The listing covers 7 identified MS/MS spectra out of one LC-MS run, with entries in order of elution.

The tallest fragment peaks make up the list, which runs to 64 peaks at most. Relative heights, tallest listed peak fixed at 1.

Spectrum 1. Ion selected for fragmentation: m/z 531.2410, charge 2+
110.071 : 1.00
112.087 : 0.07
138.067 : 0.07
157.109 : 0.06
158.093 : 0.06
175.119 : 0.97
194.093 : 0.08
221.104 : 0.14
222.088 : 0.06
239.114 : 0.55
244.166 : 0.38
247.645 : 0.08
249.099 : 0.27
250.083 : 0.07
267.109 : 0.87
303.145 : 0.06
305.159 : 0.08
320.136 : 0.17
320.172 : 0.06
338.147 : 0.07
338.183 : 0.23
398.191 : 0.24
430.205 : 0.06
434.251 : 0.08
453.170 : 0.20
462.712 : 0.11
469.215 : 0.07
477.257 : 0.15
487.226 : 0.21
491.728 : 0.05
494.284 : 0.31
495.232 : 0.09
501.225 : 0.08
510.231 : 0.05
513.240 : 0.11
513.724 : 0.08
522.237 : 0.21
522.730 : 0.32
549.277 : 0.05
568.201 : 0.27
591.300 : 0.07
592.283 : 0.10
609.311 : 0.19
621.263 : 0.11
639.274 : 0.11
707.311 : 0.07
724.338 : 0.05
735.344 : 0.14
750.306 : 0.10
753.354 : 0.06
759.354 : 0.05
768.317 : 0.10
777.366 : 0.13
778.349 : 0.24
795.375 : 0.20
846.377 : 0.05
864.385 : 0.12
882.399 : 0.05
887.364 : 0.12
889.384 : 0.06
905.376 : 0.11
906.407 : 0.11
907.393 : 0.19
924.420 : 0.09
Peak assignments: [(110.071, "H immonium"), (175.119, "y1"), (267.109, "b2"), (239.114, "a2"), (522.730, "prec-NH3++"), (494.284, "y3"), (568.201, "b5"), (249.099, "b2-H2O"), (398.191, "y6++"), (778.349, "y6-NH3"), (522.237, "prec-H2O++"), (453.170, "b4"), (795.375, "y6"), (907.393, "y7-NH3"), (609.311, "y4"), (320.136, "b3-H2O"), (477.257, "y3-NH3"), (777.366, "y6-H2O"), (887.364, "b7"), (906.407, "y7-H2O"), (462.712, "y7++"), (592.283, "y4-NH3"), (924.420, "y7"), (305.159, "y4++"), (112.087, "R-NH3 immonium"), (338.147, "b3"), (591.300, "y4-H2O"), (707.311, "y5-NH3"), (157.109, "y1-H2O"), (320.172, "int. YR"), (158.093, "y1-NH3"), (724.338, "y5")]
ID: HEAN[Deamidated]DYRR
Confidence: 99%
Modifications: deamidation on N4; Protein: Glial fibrillary acidic protein (GFAP, P14136); Species: Homo sapiens; Residues the ladder does not order: Y6-R7

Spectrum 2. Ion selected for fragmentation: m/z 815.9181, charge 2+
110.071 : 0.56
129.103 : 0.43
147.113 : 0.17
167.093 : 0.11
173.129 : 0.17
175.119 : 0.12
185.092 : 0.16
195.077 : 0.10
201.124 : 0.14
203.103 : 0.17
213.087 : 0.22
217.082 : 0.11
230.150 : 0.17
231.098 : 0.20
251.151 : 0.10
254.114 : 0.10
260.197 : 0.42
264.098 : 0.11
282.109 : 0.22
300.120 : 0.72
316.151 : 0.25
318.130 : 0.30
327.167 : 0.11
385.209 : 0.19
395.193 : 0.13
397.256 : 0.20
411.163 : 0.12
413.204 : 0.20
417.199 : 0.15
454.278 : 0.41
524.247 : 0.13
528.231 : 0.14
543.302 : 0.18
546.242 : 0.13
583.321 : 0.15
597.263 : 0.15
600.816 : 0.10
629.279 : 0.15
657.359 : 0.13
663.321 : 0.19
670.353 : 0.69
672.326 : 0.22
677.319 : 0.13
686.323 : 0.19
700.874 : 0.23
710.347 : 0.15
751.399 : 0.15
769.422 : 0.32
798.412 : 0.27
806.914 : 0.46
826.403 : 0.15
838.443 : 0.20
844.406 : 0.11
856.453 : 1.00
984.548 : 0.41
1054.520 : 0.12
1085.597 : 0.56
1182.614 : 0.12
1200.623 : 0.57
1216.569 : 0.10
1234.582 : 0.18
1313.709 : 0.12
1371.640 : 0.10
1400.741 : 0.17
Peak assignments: [(856.453, "y8"), (300.120, "b3-H2O"), (670.353, "y6"), (1200.623, "y11"), (110.071, "H immonium"), (1085.597, "y10"), (806.914, "prec-H2O++"), (129.103, "y1-H2O"), (260.197, "y2"), (454.278, "y4"), (984.548, "y9"), (769.422, "y7"), (318.130, "b3"), (316.151, "int. SLD"), (700.874, "y13++"), (213.087, "b2-H2O"), (231.098, "b2"), (838.443, "y8-H2O"), (397.256, "y3"), (413.204, "b4-H2O"), (686.323, "b13++"), (1234.582, "b12"), (543.302, "y10++"), (203.103, "a2"), (147.113, "y1"), (230.150, "int. TK"), (1400.741, "y13"), (173.129, "int. SL-CO"), (583.321, "y5"), (417.199, "int. TSLD"), (629.279, "b6-H2O"), (751.399, "y14++"), (528.231, "b5-H2O"), (201.124, "int. SL"), (546.242, "b5"), (657.359, "y12++"), (677.319, "b13-H2O++"), (1182.614, "y11-H2O"), (1313.709, "y12"), (411.163, "int. SEGH"), (217.082, "int. DT"), (844.406, "b8-H2O"), (251.151, "int. HL"), (1216.569, "b12-H2O"), (600.816, "y11++"), (1371.640, "b13")]
ID: ETSLDTKSVSEGHLK
Confidence: 99%
Modifications: none; Protein: Glial fibrillary acidic protein (GFAP, P14136); Species: Homo sapiens; Residues the ladder does not order: none

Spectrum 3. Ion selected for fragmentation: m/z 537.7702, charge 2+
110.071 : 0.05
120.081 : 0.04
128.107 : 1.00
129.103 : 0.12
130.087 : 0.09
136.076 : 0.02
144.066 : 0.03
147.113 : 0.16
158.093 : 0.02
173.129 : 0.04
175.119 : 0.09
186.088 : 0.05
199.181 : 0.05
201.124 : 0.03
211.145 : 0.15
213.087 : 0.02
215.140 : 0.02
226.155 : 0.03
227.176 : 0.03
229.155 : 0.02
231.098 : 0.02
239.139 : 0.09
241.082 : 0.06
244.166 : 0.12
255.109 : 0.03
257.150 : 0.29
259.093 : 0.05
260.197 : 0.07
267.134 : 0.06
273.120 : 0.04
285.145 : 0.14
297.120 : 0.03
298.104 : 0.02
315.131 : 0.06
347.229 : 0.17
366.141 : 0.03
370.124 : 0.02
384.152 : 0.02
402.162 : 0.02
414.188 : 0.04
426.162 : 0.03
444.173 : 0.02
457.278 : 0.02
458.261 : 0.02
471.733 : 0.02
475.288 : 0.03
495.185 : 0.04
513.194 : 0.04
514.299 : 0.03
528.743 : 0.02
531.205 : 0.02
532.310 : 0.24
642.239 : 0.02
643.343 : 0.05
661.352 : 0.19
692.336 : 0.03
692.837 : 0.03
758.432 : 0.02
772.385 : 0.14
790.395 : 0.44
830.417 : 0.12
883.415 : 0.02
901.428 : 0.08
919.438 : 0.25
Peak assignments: [(128.107, "a1"), (790.395, "y7"), (257.150, "a2"), (919.438, "y8"), (532.310, "y5"), (661.352, "y6"), (347.229, "y3"), (147.113, "y1"), (772.385, "y7-H2O"), (285.145, "b2"), (129.103, "y1-H2O"), (130.087, "y1-NH3"), (901.428, "y8-H2O"), (260.197, "y2"), (267.134, "b2-H2O"), (241.082, "int. EE-H2O"), (315.131, "int. EGQ"), (643.343, "y6-H2O"), (186.088, "int. GQ"), (259.093, "int. EE"), (414.188, "b3"), (273.120, "int. GQS"), (173.129, "int. SL-CO"), (297.120, "int. EGQ-H2O"), (255.109, "int. GQS-H2O"), (475.288, "y4"), (514.299, "y5-H2O"), (201.124, "int. SL"), (444.173, "int. EEGQ"), (457.278, "y4-H2O"), (458.261, "y4-NH3"), (231.098, "int. EE-CO"), (402.162, "int. EGQS"), (158.093, "int. GQ-CO")]
ID: [Acetyl]-LEEEGQSLK
Confidence: 99%
Modifications: acetylation on the N-terminus; Protein: Glial fibrillary acidic protein (GFAP, P14136); Species: Homo sapiens; Residues the ladder does not order: none

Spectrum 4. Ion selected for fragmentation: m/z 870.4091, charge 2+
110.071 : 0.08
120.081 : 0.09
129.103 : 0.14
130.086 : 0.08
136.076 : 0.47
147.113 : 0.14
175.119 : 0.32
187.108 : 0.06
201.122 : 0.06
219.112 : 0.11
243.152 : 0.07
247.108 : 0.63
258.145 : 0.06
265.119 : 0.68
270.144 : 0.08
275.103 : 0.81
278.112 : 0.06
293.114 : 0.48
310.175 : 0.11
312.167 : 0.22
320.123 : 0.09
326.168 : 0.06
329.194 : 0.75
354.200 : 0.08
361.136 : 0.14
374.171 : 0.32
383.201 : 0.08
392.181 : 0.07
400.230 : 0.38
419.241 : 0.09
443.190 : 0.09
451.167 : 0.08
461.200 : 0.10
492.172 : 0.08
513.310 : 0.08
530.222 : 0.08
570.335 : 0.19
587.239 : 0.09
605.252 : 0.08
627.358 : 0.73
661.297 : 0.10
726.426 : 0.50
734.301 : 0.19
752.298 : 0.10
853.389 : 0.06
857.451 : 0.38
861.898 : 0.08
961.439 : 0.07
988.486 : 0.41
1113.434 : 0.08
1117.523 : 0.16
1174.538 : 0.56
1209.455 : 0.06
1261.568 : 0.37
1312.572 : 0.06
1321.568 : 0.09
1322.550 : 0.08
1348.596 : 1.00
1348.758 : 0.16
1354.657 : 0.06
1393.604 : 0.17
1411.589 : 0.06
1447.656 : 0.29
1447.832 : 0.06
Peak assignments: [(275.103, "b2-H2O"), (329.194, "y3"), (627.358, "y7"), (265.119, "a2"), (726.426, "y8"), (293.114, "b2"), (136.076, "Y immonium"), (400.230, "y4"), (175.119, "y1"), (374.171, "b3-H2O"), (312.167, "y3-NH3"), (734.301, "b7-H2O"), (570.335, "y6"), (1393.604, "b14-H2O"), (361.136, "int. SSGE"), (461.200, "b4-H2O"), (513.310, "y5"), (605.252, "b6-H2O"), (861.898, "prec-NH3++"), (383.201, "y4-NH3"), (392.181, "b3"), (187.108, "int. VS")]
ID: [Acetyl]-SYVSSGEMMVGGLAPGR
Confidence: 99%
Modifications: acetylation on the N-terminus; Protein: Glial fibrillary acidic protein (GFAP, P14136); Species: Homo sapiens; Residues the ladder does not order: S1-Y2, S4-M9, P15-G16

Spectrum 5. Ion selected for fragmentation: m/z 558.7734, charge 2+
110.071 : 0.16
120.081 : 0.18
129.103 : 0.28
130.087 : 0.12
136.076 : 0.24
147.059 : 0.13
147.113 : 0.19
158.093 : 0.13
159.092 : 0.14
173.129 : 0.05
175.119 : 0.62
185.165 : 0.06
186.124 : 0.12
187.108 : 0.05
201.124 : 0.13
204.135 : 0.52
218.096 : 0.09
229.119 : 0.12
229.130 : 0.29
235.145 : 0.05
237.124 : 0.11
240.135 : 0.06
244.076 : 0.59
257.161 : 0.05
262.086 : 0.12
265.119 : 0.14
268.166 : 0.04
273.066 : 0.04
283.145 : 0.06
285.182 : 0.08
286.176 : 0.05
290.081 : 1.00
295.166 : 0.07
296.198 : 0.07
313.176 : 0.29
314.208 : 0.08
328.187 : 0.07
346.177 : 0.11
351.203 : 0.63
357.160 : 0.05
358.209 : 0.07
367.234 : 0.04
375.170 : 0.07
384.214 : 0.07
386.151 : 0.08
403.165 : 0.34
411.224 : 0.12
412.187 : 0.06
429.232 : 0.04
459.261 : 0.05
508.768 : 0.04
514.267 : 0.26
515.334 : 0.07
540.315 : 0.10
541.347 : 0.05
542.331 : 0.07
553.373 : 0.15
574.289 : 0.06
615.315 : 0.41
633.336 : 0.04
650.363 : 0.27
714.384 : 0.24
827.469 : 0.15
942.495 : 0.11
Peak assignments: [(290.081, "b2"), (351.203, "y3"), (204.135, "y2"), (615.315, "y5"), (403.165, "b3"), (129.103, "y1-H2O"), (514.267, "y4"), (136.076, "Y immonium"), (714.384, "y6"), (147.113, "y1"), (120.081, "F immonium"), (827.469, "y7"), (265.119, "int. TY"), (201.124, "int. VT"), (147.059, "a1"), (262.086, "a2"), (229.119, "int. DL"), (130.087, "y1-NH3"), (186.124, "y2-H2O"), (237.124, "int. TY-CO"), (942.495, "y8"), (314.208, "int. LVT"), (375.170, "a3"), (328.187, "int. DLV"), (296.198, "int. LVT-H2O"), (412.187, "int. TYF"), (187.108, "y2-NH3"), (173.129, "int. VT-CO"), (429.232, "int. DLVT")]
ID: [Carbamyl]-MDLVTYFGK
Confidence: 99%
Modifications: carbamylation on the N-terminus; Protein: 2',3'-cyclic-nucleotide 3'-phosphodiesterase (CNP, P09543); Species: Homo sapiens; Residues the ladder does not order: none

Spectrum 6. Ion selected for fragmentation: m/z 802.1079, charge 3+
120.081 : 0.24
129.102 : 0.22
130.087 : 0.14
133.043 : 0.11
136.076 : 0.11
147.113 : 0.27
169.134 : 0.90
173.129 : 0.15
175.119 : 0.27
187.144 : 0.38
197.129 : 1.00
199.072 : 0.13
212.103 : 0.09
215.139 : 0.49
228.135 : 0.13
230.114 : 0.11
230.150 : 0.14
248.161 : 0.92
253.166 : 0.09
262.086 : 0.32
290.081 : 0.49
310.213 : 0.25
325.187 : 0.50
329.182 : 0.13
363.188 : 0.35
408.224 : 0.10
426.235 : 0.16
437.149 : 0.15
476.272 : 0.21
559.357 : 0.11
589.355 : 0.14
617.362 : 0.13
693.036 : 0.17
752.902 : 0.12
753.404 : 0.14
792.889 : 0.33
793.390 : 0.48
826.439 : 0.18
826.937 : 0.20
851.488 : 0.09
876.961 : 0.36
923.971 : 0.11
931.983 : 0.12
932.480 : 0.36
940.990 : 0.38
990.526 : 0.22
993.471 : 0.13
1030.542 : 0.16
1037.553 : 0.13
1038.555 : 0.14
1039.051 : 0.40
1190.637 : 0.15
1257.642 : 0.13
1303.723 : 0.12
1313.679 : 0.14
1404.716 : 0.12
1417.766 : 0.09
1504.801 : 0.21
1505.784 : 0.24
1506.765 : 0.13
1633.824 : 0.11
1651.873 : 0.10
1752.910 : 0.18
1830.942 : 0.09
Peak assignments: [(197.129, "b2-H2O"), (248.161, "y2"), (325.187, "int. PVQ"), (215.139, "b2"), (793.390, "y7"), (1039.051, "y18++"), (940.990, "y16++"), (187.144, "a2"), (876.961, "y15++"), (363.188, "y3"), (147.113, "y1"), (310.213, "b3-H2O"), (120.081, "F immonium"), (129.102, "y1-H2O"), (990.526, "y17++"), (476.272, "y4"), (1504.801, "y13"), (826.937, "y14++ isotope"), (1752.910, "y15"), (826.439, "y14++"), (693.036, "y18+++"), (426.235, "int. PVQT"), (1030.542, "y18-NH3++"), (1190.637, "y10"), (753.404, "y13++ isotope"), (230.150, "y2-H2O"), (130.087, "y1-NH3"), (329.182, "int. VQT"), (228.135, "int. VQ"), (752.902, "y13++"), (1303.723, "y11"), (931.983, "y16-H2O++"), (230.114, "int. QT"), (1651.873, "y14"), (1417.766, "y12"), (212.103, "int. QT-H2O")]
ID: ITIPVQTFSNLQIRETSLDTK
Confidence: 99%
Modifications: none; Protein: Glial fibrillary acidic protein (GFAP, P14136); Species: Homo sapiens; Residues the ladder does not order: I1-T2, Q12-R14, E15-S17

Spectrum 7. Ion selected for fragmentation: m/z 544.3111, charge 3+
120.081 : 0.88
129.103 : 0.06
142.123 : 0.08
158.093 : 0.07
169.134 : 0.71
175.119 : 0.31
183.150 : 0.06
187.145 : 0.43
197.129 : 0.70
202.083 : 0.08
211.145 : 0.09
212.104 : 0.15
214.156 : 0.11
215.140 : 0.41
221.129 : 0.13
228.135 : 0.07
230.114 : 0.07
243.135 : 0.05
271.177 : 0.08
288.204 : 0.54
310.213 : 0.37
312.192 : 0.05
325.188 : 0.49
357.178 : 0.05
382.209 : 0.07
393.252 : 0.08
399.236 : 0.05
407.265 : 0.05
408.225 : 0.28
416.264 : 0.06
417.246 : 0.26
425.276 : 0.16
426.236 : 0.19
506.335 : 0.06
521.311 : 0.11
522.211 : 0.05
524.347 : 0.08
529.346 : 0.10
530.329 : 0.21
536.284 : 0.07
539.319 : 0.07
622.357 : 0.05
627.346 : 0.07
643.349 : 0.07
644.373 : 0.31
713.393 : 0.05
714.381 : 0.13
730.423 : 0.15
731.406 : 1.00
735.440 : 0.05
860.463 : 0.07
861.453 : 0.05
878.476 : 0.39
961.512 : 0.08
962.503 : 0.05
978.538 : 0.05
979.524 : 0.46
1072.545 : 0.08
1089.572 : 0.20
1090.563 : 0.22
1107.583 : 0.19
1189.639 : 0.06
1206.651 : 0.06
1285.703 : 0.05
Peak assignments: [(731.406, "y6"), (120.081, "F immonium"), (197.129, "b2-H2O"), (288.204, "y2"), (325.188, "int. PVQ"), (979.524, "y8"), (187.145, "a2"), (215.140, "b2"), (878.476, "y7"), (310.213, "b3-H2O"), (644.373, "y5"), (175.119, "y1"), (417.246, "y3"), (1090.563, "y9-NH3"), (530.329, "y4"), (1089.572, "y9-H2O"), (1107.583, "y9"), (426.236, "int. PVQT"), (425.276, "b4"), (212.104, "int. QT-H2O"), (714.381, "y6-NH3"), (211.145, "int. IP"), (202.083, "int. SN"), (271.177, "y2-NH3"), (524.347, "b5"), (961.512, "y8-H2O"), (158.093, "y1-NH3"), (627.346, "y5-NH3"), (643.349, "y11-H2O++"), (228.135, "int. VQ"), (230.114, "int. QT"), (860.463, "y7-H2O"), (1206.651, "y10"), (183.150, "int. IP-CO"), (506.335, "b5-H2O"), (312.192, "int. TIP"), (962.503, "y8-NH3"), (399.236, "y3-H2O"), (861.453, "y7-NH3"), (407.265, "b4-H2O"), (713.393, "y6-H2O"), (243.135, "int. LQ[Deamidated]"), (357.178, "int. NLQ[Deamidated]"), (1285.703, "y11-H2O"), (735.440, "b7-H2O")]
ID: ITIPVQTFSNLQ[Deamidated]IR
Confidence: 98%
Modifications: deamidation on Q12; Protein: Glial fibrillary acidic protein (GFAP, P14136); Species: Homo sapiens; Residues the ladder does not order: I1-T2, I3-P4

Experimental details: The sample was sourced from Homo sapiens. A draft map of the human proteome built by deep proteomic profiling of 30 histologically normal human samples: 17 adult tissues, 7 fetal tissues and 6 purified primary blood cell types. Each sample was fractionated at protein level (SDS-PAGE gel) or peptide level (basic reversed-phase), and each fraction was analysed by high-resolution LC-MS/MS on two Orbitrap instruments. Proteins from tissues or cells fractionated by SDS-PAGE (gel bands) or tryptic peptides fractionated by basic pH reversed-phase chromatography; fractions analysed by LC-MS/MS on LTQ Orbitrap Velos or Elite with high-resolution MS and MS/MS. Conditions of this sample: clinical group: histologically normal; time: adult; material: spinal cord; extract: SDS-PAGE gel protein fractionation; method: gel fractionation, LTQ Orbitrap Elite; fraction: 14. Digestion of the proteins employed trypsin. Fragmentation type: HCD.